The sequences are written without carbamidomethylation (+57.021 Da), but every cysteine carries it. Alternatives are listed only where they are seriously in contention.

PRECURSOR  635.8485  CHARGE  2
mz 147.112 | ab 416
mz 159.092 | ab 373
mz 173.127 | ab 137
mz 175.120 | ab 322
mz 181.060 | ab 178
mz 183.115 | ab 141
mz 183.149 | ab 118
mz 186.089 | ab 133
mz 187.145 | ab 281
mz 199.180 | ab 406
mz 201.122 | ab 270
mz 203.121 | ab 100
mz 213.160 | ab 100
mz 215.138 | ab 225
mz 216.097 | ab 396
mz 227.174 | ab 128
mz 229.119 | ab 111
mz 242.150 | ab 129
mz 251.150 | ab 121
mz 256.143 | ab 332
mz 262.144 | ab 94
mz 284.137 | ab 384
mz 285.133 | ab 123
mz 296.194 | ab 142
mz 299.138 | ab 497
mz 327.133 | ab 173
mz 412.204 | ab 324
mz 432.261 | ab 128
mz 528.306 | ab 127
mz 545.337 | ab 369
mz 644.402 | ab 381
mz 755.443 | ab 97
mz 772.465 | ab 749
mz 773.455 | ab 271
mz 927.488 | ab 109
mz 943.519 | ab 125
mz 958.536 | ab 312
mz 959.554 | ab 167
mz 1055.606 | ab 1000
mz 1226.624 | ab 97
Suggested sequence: SQPWQVLVASR
How sure: 0.99
Modified residues: none | Formula: C57H91N17O16 | Calculated mass: 1269.6830 Da | Precursor mass error: -0.4 ppm | Share of listed intensity explained: 50% | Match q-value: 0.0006 | Protein's organism: Homo sapiens | Observed mass: 1269.682 Da | Order not fixed by the main ion series: S1-Q2, V8-S10
Fragment annotation: {"immonium W": 159.092, "y1": 175.120, "int. VL": 213.160, "b2": 216.097, "int. PW-CO": 256.143, "int. PW": 284.137, "y4": 432.261, "y9++": 528.306, "y5": 545.337, "y6": 644.402, "y7-NH3": 755.443, "y7": 772.465, "y8": 958.536, "y9": 1055.606}

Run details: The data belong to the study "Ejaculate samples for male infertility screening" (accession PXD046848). Biological source: Homo sapiens. Sample conditions: material: spermatozoa; clinical group: healthy normozoospermic fertile. The protease here was trypsin. Note that the instrument was Q Exactive HF.